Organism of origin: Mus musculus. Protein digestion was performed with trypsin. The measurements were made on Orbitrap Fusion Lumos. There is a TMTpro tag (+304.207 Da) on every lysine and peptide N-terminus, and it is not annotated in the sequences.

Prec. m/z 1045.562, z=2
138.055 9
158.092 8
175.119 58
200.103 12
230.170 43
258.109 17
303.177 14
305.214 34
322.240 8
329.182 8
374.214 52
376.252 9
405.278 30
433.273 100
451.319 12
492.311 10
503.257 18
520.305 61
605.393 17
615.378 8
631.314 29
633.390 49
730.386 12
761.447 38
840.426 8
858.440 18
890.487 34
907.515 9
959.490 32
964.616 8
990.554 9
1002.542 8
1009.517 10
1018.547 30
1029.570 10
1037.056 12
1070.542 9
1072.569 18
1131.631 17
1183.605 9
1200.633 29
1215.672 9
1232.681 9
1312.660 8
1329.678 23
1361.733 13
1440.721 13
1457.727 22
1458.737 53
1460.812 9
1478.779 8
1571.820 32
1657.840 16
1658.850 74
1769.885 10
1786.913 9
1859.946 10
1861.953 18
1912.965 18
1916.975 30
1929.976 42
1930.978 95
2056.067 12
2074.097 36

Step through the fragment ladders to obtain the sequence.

The uncharged mass of the precursor at m/z 1045.562 (2+) is 2089.109 Da.

y ladder (C-terminus first), start = water + proton (19.018):
y1 175.119: +156.101 = R
y2 303.177: +128.058 = Q
y3 374.214: +71.037 = A
y4 503.257: +129.043 = E
y5 631.314: +128.057 = Q
y6 730.386: +99.072 = V
y7 858.440: +128.054 = Q
y8 959.490: +101.050 = T
y9 1072.569: +113.079 = L/I
y10 1200.633: +128.064 = Q
y11 1329.678: +129.045 = E
y12 1457.727: +128.049 = Q
y14 1657.840: +200.113 = a gap, perhaps L/I + S, or T + V
Whole peptide (MH+) minus the last y ion: 432.28 = Q with the terminal +304.21

b ladder from the N-terminus, baseline proton = 1.007:
b1 433.273: +432.266 = Q with the terminal +304.21
b2 520.305: +87.032 = S
b3 633.390: +113.085 = L/I
b4 761.447: +128.057 = Q
b5 890.487: +129.040 = E
b6 1018.547: +128.060 = Q
b7 1131.631: +113.084 = L/I
b8 1232.681: +101.050 = T

The matched peptide reads QSLQEQLTQVQEAQR and has a calculated mass of 2089.109 Da. Caveat: nothing in these steps tells L from I.

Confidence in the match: 0.99
Fragment annotation:
- 158.092: y1-NH3
- 175.119: y1
- 200.103: int. AQ
- 258.109: int. QE
- 303.177: y2
- 305.214: cleaved tag
- 329.182: int. SLQ
- 374.214: y3
- 405.278: a1
- 433.273: b1
- 492.311: a2
- 503.257: y4
- 520.305: b2
- 605.393: a3
- 615.378: b3-H2O
- 631.314: y5
- 633.390: b3
- 730.386: y6
- 761.447: b4
- 840.426: y7-H2O
- 858.440: y7
- 890.487: b5
- 959.490: y8
- 990.554: a6
- 1018.547: b6
- 1037.056: precursor-NH3^2
- 1072.569: y9
- 1131.631: b7
- 1183.605: y10-NH3
- 1200.633: y10
- 1232.681: b8
- 1312.660: y11-NH3
- 1329.678: y11
- 1457.727: y12
- 1657.840: y14